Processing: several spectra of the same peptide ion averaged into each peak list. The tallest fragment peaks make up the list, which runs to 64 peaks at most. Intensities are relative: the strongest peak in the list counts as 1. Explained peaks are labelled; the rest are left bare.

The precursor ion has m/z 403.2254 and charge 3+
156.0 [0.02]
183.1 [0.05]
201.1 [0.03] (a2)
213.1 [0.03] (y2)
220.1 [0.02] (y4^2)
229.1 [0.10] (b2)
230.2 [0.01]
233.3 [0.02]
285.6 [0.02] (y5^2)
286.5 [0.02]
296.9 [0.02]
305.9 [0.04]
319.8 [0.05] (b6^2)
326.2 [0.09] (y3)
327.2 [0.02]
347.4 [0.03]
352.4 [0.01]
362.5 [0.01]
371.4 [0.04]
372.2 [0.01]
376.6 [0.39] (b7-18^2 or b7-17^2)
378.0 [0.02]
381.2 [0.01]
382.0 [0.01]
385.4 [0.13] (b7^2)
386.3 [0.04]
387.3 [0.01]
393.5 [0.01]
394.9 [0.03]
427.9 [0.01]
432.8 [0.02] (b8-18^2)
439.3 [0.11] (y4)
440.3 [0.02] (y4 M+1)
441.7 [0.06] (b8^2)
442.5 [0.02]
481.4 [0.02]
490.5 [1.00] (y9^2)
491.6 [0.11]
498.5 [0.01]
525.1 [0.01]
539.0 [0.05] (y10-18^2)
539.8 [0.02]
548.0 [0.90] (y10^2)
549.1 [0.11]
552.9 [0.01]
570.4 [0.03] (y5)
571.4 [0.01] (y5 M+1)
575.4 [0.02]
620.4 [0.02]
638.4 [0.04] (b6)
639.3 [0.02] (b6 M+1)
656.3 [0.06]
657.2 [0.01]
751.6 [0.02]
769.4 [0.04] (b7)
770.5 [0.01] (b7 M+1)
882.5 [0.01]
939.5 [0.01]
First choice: LDGRPVMIIGH
Confidence: 99%
Could also be: none in contention
Matched intensity: 78%
Species: Escherichia coli
Order not fixed by the main ion series: G3-V6, G10-H11

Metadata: The sample was sourced from Escherichia coli. Precursors were fragmented using CID. Fragment m/z values are accurate only to about 0.5.